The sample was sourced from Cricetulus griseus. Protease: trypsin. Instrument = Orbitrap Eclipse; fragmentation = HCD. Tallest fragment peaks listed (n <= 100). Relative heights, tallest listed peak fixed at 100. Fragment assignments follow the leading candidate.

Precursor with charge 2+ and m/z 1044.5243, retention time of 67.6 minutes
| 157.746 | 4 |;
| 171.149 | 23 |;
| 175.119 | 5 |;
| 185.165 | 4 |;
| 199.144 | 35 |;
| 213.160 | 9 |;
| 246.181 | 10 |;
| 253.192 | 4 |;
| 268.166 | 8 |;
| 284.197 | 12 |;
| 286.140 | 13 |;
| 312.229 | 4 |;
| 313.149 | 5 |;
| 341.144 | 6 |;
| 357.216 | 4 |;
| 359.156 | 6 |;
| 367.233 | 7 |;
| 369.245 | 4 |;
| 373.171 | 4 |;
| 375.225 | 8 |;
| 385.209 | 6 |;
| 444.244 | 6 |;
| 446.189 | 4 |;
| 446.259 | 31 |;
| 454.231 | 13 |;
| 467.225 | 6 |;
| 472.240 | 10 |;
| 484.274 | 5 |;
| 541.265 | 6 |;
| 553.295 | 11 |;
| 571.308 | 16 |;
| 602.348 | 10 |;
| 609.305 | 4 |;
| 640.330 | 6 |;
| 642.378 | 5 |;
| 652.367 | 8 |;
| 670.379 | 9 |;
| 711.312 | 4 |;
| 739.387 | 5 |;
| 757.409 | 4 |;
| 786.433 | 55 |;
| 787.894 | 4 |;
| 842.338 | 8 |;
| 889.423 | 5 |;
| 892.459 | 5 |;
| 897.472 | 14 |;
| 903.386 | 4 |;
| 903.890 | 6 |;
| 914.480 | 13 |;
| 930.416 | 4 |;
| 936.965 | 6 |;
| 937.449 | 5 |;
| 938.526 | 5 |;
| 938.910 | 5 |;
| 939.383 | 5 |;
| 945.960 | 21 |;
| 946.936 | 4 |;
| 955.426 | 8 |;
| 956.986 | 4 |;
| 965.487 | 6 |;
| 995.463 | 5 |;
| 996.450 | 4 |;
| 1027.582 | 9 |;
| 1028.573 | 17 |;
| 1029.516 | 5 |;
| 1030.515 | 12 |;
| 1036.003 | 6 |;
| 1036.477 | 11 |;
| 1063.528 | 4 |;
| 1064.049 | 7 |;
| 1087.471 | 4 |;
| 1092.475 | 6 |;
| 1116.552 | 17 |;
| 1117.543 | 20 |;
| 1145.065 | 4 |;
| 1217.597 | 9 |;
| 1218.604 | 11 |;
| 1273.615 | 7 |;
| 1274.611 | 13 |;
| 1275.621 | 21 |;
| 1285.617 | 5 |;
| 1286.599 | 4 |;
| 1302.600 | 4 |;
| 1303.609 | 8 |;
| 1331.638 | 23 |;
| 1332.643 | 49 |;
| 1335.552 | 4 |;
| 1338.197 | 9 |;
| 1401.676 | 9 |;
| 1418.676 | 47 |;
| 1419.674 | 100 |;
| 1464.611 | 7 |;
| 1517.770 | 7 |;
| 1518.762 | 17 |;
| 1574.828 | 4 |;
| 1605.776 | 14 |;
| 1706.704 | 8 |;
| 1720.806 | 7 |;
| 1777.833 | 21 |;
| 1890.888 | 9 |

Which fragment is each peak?
- y2 +VK, 246.181
- y3 +E, 375.225
- y4 +A, 446.259
- y6 +GV, 602.348
- y8 +PS, 786.433
- y9 +Q, 914.480
- y10 +D, 1029.516
- y11 +S, 1116.552
- y12 +T, 1217.597
- y12^2, 609.305
- y13 +G, 1274.611
- y14 +G, 1331.638
- y15 +S, 1418.676
- b2 +VV, 199.144
- b3 +L, 312.229
- b4 +G, 369.245
- b5 +D, 484.274
- b6 +S, 571.308
- b7 +V, 670.379
- b8 +S, 757.409
- b14, 1302.600
- y3-18, 357.216
- y9-17, 897.472
- b6-18, 553.295
- b7-18, 652.367
- b8-18, 739.387
- a2, 171.149
- a7, 642.378
- precursor-17^2, 1036.003
- int(LGD), 286.140
- int(QPS), 313.149
- int(DQP), 341.144
- int(GDSV), 359.156
- int(LGDS), 373.171
- int(VLGD), 385.209
- int(PSGVAE), 541.265
- y12 iso1, 1218.604

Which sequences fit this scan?
VVLGDSVSGGTSDQPSGVAEVK (secure)